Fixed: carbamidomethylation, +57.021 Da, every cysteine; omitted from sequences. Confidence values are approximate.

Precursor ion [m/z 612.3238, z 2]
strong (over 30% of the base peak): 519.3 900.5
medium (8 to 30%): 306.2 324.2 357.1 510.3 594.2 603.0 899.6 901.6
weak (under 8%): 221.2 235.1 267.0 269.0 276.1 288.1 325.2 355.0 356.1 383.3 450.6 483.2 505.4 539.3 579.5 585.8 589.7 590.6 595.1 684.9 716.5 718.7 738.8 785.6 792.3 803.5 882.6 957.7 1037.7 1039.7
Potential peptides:
#1 SVHPSPLSAYR(+10) [0.99]
Mods: a heavy SILAC label on R11 | Molecular formula: C48[13C]6H84N12[15N]4O16 | Calculated mass: 1222.6334 Da | Share of listed intensity explained: 72% | Bonds covered: 4 of 10 | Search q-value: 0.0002 | Precursor neutral mass: 1222.633 Da | Residues whose order the peaks leave open: S1-V2, P6-R11
Marked peaks:
- 716.5: y6
- 803.5: y7
- 900.5: y8
- 519.3: y9²⁺
- 324.2: b3
- 510.3: y9-H2O²⁺
- 306.2: b3-H2O
- 603.0: precursor-H2O²⁺
- 901.6: y8 iso1

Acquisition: The sample material stems from Staphylococcus aureus subsp. aureus str. Newman. The peptides result from digestion with trypsin. Fragment m/z values are accurate only to about 0.5.